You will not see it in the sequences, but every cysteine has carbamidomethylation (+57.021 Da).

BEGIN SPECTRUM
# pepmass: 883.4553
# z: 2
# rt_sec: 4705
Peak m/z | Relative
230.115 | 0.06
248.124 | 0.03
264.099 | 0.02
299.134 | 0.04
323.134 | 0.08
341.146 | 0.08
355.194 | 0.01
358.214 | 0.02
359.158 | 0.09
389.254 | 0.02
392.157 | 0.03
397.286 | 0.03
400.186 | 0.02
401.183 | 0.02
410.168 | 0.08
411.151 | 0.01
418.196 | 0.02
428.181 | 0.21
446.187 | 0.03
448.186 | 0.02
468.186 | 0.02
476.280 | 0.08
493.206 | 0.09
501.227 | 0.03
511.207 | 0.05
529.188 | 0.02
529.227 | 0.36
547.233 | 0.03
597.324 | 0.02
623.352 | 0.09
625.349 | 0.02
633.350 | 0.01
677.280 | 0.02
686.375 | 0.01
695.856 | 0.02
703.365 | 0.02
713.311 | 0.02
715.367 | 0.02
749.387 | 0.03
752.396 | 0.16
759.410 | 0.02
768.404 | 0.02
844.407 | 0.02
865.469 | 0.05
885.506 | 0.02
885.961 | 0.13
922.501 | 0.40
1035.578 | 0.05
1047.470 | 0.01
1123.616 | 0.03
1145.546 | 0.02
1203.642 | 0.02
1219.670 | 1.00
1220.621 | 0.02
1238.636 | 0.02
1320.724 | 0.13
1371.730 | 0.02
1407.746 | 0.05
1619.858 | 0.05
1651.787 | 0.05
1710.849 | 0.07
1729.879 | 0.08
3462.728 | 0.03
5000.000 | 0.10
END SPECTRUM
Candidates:
1. (+42.01)-STQSTPSLGIEFSTIR, 0.99
PTMs: acetylation on the N-terminus | Chemical formula: C76H124N20O28 | Error: +3.8 ppm | Intensity explained: 69% | Bonds covered: 11 of 15 | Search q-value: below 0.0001
Fragment ions: 389.254 is y3, 476.280 is y4, 623.352 is y5, 752.396 is y6, 865.469 is y7, 922.501 is y8, 1035.578 is y9, 1219.670 is y11, 1320.724 is y12, 1407.746 is y13, 768.404 is y14^2, 359.158 is b3, 446.187 is b4, 547.233 is b5, 844.407 is b8, 695.856 is y13-NH3^2, 759.410 is y14-H2O^2, 1619.858 is y15-NH3, 341.146 is b3-H2O, 428.181 is b4-H2O, 529.227 is b5-H2O, 713.311 is b7-H2O, 418.196 is a4, 230.115 is int(TQ), 597.324 is int(PSLGIE)

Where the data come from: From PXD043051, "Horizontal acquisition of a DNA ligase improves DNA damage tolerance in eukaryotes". Material from Adineta vaga was analysed. The sample: material: whole animal soluble protein extract. Proteins were digested with trypsin. The mass spectrometer used for acquisition was timsTOF Pro.